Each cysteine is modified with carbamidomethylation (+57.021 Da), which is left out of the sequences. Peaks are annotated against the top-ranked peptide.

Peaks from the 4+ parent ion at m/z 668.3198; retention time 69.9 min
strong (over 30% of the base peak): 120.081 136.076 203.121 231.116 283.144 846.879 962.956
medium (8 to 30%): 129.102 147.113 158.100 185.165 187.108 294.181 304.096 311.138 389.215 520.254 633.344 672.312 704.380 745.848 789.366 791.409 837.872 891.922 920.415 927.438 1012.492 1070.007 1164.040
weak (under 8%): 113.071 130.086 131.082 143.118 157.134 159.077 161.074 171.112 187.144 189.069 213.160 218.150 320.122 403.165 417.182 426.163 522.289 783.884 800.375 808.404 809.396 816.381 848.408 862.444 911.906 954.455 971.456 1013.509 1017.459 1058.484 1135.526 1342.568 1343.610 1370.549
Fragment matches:
y(1) +K 147.113
y(2) +F 294.181
y(4) +LD 522.289
y(6) +YD 800.375
y(12)++ 783.884
y(13)++ +E 848.408
y(14)++ +S 891.922
y(15)++ +A 927.438
y(16)++ +A 962.956
y(17)++ +V 1012.492
y(18)++ +D 1070.007
y(19)++ +M 1135.526
y(20)++ +G 1164.040
b(2) +MV 231.116
y(1)-H2O 129.102
y(1)-NH3 130.086
a(2) 203.121
internal AS-CO 131.082
internal IG-CO 143.118
internal AS 159.077
internal GM-CO 161.074
internal IG 171.112
internal VI-CO 185.165
internal GM 189.069
internal VI 213.160
internal FY-CO 283.144
internal GMD 304.096
internal FY 311.138
internal GMDV 403.165
internal IGMD 417.182
immonium F 120.081
immonium Y 136.076
Assignment: MVIGMDVAASEFYRDGKYDLDFK (0.99)
Theoretical neutral mass: 2669.2506 Da | Precursor error: -0.2 ppm | Explained intensity: 62% | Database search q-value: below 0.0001 | From protein: Gamma-enolase (Eno2, P17183) | Location: 240-262 | Precursor neutral mass: 2669.250 Da | Residues the ladder does not order: M1-V2, F12-K17, Y18-D19, L20-D21

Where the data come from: Species listed for the study: Homo sapiens and Mus musculus. Sample details: strain: C57BL/6; material: cerebellum; genotype: Sacs knockout; extract: whole tissue lysate (8 M urea); method: Orbitrap Exploris 480. The proteins underwent trypsin digestion. Fragmentation by HCD.